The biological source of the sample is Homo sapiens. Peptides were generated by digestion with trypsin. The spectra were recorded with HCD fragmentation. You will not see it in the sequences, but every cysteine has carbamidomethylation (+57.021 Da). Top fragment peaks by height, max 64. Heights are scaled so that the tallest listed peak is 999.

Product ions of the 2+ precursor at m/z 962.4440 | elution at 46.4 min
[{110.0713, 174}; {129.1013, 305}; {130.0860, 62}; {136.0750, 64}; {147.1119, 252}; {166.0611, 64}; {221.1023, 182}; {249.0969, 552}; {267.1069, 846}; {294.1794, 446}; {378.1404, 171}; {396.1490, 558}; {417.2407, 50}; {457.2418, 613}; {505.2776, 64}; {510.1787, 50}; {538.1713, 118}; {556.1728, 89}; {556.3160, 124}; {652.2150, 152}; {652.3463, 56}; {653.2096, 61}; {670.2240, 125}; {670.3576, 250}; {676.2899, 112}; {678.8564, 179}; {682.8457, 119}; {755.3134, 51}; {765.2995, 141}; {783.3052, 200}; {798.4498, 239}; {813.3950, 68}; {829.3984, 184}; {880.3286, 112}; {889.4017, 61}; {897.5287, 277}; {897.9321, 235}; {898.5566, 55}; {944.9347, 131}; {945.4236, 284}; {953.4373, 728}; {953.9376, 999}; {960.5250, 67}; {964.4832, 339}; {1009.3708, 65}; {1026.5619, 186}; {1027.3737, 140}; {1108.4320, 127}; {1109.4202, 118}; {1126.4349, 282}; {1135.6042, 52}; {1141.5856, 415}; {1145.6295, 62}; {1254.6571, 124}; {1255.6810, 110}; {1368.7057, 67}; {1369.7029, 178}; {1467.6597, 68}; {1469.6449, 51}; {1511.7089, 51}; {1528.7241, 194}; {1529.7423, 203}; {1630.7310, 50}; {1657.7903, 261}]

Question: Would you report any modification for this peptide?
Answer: Nope.

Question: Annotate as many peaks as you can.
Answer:
110.0713: imm(H)
129.1013: y1-H2O
130.0860: y1-NH3
136.0750: imm(Y)
147.1119: y1
249.0969: b2-H2O
267.1069: b2
294.1794: y2
378.1404: b3-H2O
396.1490: b3
457.2418: y3
505.2776: y8-NH3++
538.1713: b4-H2O
556.1728: b4
556.3160: y4
652.2150: b5-H2O
653.2096: b5-NH3
670.2240: b5
670.3576: y5
676.2899: b11-NH3++
755.3134: a6
765.2995: b6-H2O
783.3052: b6
798.4498: y6
829.3984: y13++
880.3286: b7-H2O
889.4017: b14++
897.5287: y7
897.9321: y14++
953.4373: p-H2O++
953.9376: p-NH3++
1009.3708: b8-H2O
1026.5619: y8
1027.3737: b8
1108.4320: b9-H2O
1109.4202: b9-NH3
1126.4349: b9
1141.5856: y9
1254.6571: y10
1368.7057: y11
1467.6597: b12
1511.7089: y12-NH3
1528.7241: y12
1630.7310: b13
1657.7903: y13

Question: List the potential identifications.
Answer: {"EHECNIDEVKNVYFK": "high, 99%"}